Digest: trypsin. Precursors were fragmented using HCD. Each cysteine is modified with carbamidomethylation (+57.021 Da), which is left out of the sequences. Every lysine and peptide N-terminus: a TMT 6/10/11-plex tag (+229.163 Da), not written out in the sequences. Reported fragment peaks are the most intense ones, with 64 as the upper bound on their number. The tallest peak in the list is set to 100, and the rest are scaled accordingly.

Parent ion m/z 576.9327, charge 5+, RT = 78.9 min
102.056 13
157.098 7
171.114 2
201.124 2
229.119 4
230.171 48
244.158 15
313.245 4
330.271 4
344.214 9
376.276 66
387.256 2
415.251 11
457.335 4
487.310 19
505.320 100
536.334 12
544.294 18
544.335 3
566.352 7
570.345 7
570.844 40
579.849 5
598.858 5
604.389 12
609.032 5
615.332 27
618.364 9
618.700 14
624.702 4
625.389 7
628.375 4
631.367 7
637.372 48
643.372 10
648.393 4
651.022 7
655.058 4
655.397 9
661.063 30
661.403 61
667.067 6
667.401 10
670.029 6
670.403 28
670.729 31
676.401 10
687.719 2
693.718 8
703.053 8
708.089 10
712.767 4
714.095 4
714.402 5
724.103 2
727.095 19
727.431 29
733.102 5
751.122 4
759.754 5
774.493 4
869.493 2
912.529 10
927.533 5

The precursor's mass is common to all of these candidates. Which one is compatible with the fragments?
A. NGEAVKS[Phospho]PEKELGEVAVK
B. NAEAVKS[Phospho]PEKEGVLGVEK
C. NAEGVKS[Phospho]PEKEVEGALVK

B, that is, NAEAVKS[Phospho]PEKEGVLGVEK. A count of matched b and y ions gives 4 for A, 15 for B and 4 for C.

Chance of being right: 0.99
Identified fragments: y1 376.276; y2 505.320; y3 604.389; y4 661.403; y5 774.493; b1 344.214; b2 415.251; b3 544.294; b4 615.332; b5 714.402; b6 2+ 536.334; b11 3+ 651.022; b12 3+ 670.029; b13 3+ 703.053; b15 3+ 759.754; y2-H2O 487.310; y2-H2O 2+ 244.158; b7-H3PO4 2+ 570.844; a2 387.256; int. GV 157.098; int. AV 171.114; int. VE-CO 201.124; int. VE 229.119; int. VK 457.335; int. PEKEGV 869.493; imm E 102.056; tag ion 230.171